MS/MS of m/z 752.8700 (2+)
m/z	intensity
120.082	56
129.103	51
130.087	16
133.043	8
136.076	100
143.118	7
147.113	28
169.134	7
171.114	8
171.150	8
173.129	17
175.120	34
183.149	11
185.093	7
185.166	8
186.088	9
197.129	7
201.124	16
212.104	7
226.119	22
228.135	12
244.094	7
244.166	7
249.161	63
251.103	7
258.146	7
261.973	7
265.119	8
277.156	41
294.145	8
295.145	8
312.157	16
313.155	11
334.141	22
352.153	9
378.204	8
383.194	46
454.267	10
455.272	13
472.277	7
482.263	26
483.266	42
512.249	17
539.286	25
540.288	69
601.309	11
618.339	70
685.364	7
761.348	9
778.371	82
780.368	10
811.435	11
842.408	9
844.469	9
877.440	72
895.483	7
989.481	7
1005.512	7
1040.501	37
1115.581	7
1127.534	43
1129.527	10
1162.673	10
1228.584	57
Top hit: LYTSYVC[Carbamidomethyl]PFAQR (99%)
PTMs: carbamidomethylation on C7 | Theoretical neutral mass: 1503.7180 Da | Mass error: +4.9 ppm | Intensity explained: 53% | Bonds covered: 7 of 11 | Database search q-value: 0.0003 | Residues whose order the peaks leave open: L1-Y2, P8-Q11
Ions assigned: y_1 (175.120) | y_5 (618.339) | y_6 (778.371) | y_7 (877.440) | y_8 (1040.501) | y_9 (1127.534) | y_10 (1228.584) | b_2 (277.156) | b_3 (378.204) | y_5-NH3 (601.309) | y_6-NH3 (761.348) | a_2 (249.161) | int(SY) (251.103) | int(YT) (265.119) | int(YTS-H2O) (334.141) | int(YTS) (352.153) | immonium F (120.082) | immonium C(cam) (133.043) | immonium Y (136.076)

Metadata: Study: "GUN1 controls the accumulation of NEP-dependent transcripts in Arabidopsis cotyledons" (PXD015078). The sample derives from Arabidopsis thaliana. Sample details: strain: Col-0; genotype: wild type; material: seedlings (cotyledons); treatment: none (no lincomycin); time: 6 days after sowing; extract: soluble protein fraction. The protease here was trypsin. MS instrument: Q Exactive.